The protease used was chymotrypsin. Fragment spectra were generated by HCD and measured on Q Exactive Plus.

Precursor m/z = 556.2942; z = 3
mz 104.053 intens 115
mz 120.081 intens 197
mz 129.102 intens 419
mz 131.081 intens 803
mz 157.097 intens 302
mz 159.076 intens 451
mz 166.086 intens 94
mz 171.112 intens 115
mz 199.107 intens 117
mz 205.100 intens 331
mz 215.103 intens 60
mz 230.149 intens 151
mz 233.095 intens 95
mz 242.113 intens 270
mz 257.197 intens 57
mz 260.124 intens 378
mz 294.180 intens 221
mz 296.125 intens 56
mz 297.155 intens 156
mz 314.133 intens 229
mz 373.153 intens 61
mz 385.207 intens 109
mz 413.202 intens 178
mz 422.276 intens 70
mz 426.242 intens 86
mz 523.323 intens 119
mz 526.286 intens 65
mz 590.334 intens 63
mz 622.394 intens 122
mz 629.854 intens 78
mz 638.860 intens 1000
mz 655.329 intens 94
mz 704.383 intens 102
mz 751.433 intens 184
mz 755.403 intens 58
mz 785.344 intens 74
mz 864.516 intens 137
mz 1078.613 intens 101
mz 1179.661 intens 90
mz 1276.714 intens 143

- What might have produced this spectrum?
  SATMPTDVLEVTKKF
Probability correct: 99%

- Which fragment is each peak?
  166.086: y1 +F, 294.180: y2 +K, 422.276: y3 +K, 523.323: y4 +T, 622.394: y5 +V, 751.433: y6 +E, 864.516: y7 +L, 1078.613: y9 +DV, 1179.661: y10 +T, 590.334: y10^2, 1276.714: y11 +P, 638.860: y11^2, 704.383: y12^2 +M, 159.076: b2 +SA, 260.124: b3 +T, 629.854: y11-H2O^2, 242.113: b3-H2O, 373.153: b4-H2O, 785.344: b8-H2O, 131.081: a2, 171.112: internal PT-CO, 199.107: internal PT, 205.100: internal TM-CO, 215.103: internal DV, 230.149: internal TK, 233.095: internal TM, 257.197: internal KK, 296.125: internal PTD-H2O, 314.133: internal PTD, 413.202: internal PTDV, 526.286: internal PTDVL, 655.329: internal PTDVLE, 104.053: Imm-M, 120.081: Imm-F